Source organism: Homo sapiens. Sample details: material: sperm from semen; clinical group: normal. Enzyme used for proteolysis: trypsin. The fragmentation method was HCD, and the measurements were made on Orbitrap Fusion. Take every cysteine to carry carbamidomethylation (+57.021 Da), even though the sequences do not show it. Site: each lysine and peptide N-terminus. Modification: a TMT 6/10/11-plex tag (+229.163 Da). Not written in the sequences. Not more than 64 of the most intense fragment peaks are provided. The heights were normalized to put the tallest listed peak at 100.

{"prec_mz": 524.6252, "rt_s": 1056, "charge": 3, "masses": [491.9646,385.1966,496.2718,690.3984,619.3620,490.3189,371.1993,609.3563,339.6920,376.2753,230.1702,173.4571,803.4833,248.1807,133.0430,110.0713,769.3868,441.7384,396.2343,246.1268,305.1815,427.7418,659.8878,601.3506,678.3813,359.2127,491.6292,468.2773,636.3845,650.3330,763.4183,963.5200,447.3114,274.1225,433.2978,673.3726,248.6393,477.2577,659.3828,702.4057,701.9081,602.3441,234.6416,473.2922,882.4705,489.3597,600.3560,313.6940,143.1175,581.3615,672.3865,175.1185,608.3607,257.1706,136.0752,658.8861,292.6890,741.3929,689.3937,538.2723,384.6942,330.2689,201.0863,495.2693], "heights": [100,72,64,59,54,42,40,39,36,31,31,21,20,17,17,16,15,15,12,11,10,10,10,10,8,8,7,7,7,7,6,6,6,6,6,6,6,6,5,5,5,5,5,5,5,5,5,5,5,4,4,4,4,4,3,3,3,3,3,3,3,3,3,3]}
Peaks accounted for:
376.2753	y1 +K
490.3189	y2 +N
619.3620	y3 +E
690.3984	y4 +A
803.4833	y5 +L
963.5200	y6 +C
359.2127	b1 +E
496.2718	b2 +H
248.6393	b2^2
609.3563	b3 +L
305.1815	b3^2
769.3868	b4 +C
385.1966	b4^2
882.4705	b5 +L
441.7384	b5^2
477.2577	b6^2 +A
473.2922	y2-17
601.3506	y3-18
672.3865	y4-18
673.3726	y4-17
468.2773	a2
581.3615	a3
741.3929	a4
201.0863	int. AE
246.1268	int. LC-28
274.1225	int. LC
110.0713	immonium H
133.0430	immonium C(cam)
230.1702	intact tag
Ranked matches:
  EHLCLAENK	near certain, 99%
PTMs: only the fixed ones
Elemental formula: C62[13C]8H116N16[15N]2O20S
Monoisotopic mass: 1570.8543 Da
Mass error: -0.3 ppm
Matched intensity: 61%
Bonds covered: 8 of 8
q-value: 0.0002
Source protein: Testis-specific gene 10 protein (TSGA10, Q9BZW7)
Protein positions: 597-605
Measured neutral mass: 1570.854 Da
Residues whose order the peaks leave open: none